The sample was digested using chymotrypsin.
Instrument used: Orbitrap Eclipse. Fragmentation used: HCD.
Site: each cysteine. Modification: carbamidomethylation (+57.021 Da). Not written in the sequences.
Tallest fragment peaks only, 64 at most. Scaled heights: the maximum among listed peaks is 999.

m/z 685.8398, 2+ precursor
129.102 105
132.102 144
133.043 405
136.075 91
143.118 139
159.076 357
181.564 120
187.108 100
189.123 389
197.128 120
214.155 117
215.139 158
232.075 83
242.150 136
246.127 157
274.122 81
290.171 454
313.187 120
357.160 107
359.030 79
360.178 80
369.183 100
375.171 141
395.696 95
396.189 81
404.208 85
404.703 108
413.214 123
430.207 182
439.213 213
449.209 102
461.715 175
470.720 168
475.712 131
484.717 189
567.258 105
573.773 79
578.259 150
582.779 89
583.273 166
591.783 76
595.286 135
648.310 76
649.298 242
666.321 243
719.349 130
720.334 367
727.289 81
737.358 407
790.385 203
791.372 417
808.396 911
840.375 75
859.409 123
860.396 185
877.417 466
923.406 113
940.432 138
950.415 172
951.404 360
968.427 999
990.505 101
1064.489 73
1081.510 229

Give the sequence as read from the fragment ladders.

The precursor's neutral mass is 1369.665 Da, given m/z 685.8398 and charge 2+.

With water plus a proton (19.018) as the starting point, the y ladder from the C-terminus reads:
y1 132.102: +113.084 = L/I
y2 189.123: +57.021 = G
y3 290.171: +101.048 = T
Delta (MH+ - last y): 1080.50 = a gap of unknown composition

b ions: N-terminus first, starting mass one proton (1.007):
b2 242.150: +241.143 = a gap consistent with L/I + Q
b ion 595.286: +353.136 = a gap of unknown composition
b ion 666.321: +71.035 = A
b ion 737.358: +71.037 = A
b ion 808.396: +71.038 = A
b ion 968.427: +160.031 = C(+57.02)
b ion 1081.510: +113.083 = L/I
Step from the final b ion to the whole peptide (MH+ - H2O): 271.15 = a gap of unknown composition

From these steps alone: [gap 241.143][gap 353.136]AAACLTGL. Leu and Ile weigh the same, so both are written L.

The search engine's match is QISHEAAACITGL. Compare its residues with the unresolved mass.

241.143: QI, 241.143 by calculation
353.136: SHE, 353.134 by calculation
The peptide's calculated mass is 1369.666 Da.

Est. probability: 0.99
Labelled peaks: 132.102 = y1 | 133.043 = immonium C(cam) | 159.076 = int(TG) | 189.123 = y2 | 197.128 = int(IT-H2O) | 214.155 = a2 | 215.139 = int(IT) | 232.075 = int(AC) | 242.150 = b2 | 246.127 = int(CI-CO) | 274.122 = int(CI) | 290.171 = y3 | 357.160 = int(CIT-H2O) | 360.178 = b7-H2O²⁺ | 369.183 = b7²⁺ | 375.171 = int(CIT) | 395.696 = b8-H2O²⁺ | 396.189 = b8-NH3²⁺ | 404.703 = b8²⁺ | 475.712 = b9-H2O²⁺ | 484.717 = b9²⁺ | 578.259 = b5-NH3 | 582.779 = b11-H2O²⁺ | 583.273 = b11-NH3²⁺ | 591.783 = b11²⁺ | 595.286 = b5 | 648.310 = b6-H2O | 649.298 = b6-NH3 | 666.321 = b6 | 719.349 = b7-H2O | 720.334 = b7-NH3 | 737.358 = b7 | 790.385 = b8-H2O | 791.372 = b8-NH3 | 808.396 = b8 | 940.432 = a9 | 950.415 = b9-H2O | 951.404 = b9-NH3 | 968.427 = b9 | 1064.489 = b10-NH3 | 1081.510 = b10